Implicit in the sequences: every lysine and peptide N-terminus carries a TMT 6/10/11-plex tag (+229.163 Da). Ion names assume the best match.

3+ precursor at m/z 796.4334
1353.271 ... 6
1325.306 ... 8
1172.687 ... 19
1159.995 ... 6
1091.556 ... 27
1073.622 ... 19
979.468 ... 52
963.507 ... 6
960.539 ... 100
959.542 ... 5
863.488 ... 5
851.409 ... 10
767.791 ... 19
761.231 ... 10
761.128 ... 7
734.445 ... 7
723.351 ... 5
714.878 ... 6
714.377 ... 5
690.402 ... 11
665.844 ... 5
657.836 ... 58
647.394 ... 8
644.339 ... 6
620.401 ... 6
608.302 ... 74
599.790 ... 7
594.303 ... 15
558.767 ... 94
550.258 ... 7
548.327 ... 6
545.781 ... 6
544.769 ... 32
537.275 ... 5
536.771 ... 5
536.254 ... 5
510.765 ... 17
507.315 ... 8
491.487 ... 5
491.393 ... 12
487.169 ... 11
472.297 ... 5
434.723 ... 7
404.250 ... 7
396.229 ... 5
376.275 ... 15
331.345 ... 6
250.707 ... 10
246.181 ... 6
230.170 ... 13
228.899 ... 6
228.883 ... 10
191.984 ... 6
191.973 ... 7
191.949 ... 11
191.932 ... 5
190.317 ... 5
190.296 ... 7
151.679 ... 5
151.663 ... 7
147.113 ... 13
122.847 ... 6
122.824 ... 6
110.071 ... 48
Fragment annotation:
110.071 Imm-H
230.170 tag ion
376.275 y1
507.315 y2
550.258 b7-17^2
558.767 b7^2
599.790 b8-17^2
608.302 b8^2
620.401 y3
657.836 b9^2
714.377 b10^2
714.878 b10^2 isotope
723.351 b4
734.445 y4
851.409 b5
863.488 y5
960.539 y6
979.468 b6
1073.622 y7
1172.687 y8
Best hit: YTDNQQHVVIPENLMK
Match confidence: 99%
PTMs: only the fixed ones; Molecular formula: C100[13C]8H173N25[15N]2O31S; Theoretical neutral mass: 2386.2721 Da; Explained intensity: 59%; Cleavages seen: 12 of 15; Organism: Lacticaseibacillus rhamnosus; Observed mass: 2386.278 Da; Residues whose order the peaks leave open: Y1-N4

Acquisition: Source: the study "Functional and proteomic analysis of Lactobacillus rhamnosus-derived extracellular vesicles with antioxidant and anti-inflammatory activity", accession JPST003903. The sample derives from Lacticaseibacillus rhamnosus. The study compares the proteomes of naturally secreted extracellular vesicles (EVs) and artificially generated cell-derived vesicles (CDVs) from a water kefir isolate of Lactobacillus rhamnosus. The vesicle types were also compared in antioxidant and anti-inflammatory cell assays. Six samples were TMT 6-plex labelled and pooled into one LC-MS/MS run. Proteins were digested with trypsin. The experiment used HCD for fragmentation.